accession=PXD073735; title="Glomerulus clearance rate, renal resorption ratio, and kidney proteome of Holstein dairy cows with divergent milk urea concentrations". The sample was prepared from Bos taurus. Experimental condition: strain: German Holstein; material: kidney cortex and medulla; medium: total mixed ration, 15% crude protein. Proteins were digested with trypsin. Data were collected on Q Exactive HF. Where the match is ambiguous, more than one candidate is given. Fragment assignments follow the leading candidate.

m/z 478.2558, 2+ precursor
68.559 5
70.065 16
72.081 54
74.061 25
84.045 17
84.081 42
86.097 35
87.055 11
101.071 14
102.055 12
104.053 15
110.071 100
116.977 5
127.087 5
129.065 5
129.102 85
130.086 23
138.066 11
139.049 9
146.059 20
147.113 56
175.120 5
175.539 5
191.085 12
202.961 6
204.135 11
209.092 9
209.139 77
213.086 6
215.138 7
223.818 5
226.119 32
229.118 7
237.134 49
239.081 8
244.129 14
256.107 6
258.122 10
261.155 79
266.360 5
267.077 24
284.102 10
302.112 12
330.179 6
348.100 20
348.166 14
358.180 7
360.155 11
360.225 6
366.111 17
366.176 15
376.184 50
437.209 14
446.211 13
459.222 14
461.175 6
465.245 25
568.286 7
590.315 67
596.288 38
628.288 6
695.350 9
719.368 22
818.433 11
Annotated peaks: y1+ (147.113), y2+ (261.155), y3+ (360.225), y6+ (719.368), y7+ (818.433), b2+ (237.134), b3+ (366.176), b4+ (465.245), b5+ (596.288), b6+ (695.350), y1-H2O+ (129.102), y1-NH3+ (130.086), y2-NH3+ (244.129), b3-H2O+ (348.166), a2+ (209.139), a5+ (568.286), internal VE (229.118), Imm-V (72.081), Imm-E-H2O (84.045), Imm-K-NH3 (84.081), Imm-N (87.055), Imm-E (102.055), Imm-M (104.053), Imm-H (110.071)
Ranked matches:
#1 HVEVMVNK - near certain, 99%
PTMs: none
Formula: C41H70N12O12S
Calculated monoisotopic mass: 954.4957 Da
Mass error: +1.4 ppm
Bonds covered: 7 of 7
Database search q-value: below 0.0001
Protein: Sterol carrier protein 2 (SCP2, A0AAA9TLA7)
Protein positions: 153-160
Taxon: Bos taurus
Observed mass: 954.497 Da
Order taken from the database: none